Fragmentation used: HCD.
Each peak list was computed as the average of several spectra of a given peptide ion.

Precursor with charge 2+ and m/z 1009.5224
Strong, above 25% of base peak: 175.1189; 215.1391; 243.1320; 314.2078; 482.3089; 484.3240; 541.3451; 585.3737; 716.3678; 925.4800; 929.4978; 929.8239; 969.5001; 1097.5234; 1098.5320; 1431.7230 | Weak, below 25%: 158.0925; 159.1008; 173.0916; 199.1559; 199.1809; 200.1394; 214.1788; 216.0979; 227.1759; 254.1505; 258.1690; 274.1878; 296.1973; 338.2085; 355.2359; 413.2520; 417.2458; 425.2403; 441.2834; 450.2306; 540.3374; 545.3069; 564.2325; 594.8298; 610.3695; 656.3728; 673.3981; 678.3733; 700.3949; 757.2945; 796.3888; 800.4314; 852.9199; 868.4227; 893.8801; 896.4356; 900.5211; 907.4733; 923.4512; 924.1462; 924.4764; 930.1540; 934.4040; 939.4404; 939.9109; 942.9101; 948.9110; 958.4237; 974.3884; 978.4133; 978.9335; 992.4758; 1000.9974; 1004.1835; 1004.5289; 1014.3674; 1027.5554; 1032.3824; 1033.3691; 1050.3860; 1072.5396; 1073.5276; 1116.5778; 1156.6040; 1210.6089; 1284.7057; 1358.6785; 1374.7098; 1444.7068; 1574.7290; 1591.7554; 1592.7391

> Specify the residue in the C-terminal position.
R = arginine.

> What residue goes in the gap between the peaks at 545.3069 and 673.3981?
Spacing 128.0912 -> lysine (K), residue mass 128.0950.

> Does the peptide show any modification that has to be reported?
Yes, the peptide bears carbamidomethylation on C5.

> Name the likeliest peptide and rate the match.
LLSLC[+57.0215]GPFDDNIKQLER (99%)

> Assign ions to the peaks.
175.1189 y1
1431.7230 y12
716.3678 y12(2+)
314.2078 b3
896.4356 y15(2+)
227.1759 b2
1591.7554 y13
296.1973 b3-H2O
199.1809 a2
1374.7098 y11
656.3728 y5-NH3
796.3888 y13(2+)
1592.7391 y13 iso1
545.3069 y4
1000.9974 parent-NH3(2+)
900.5211 y7
673.3981 y5
417.2458 y3
852.9199 y14(2+)
1574.7290 y13-NH3
158.0925 y1-NH3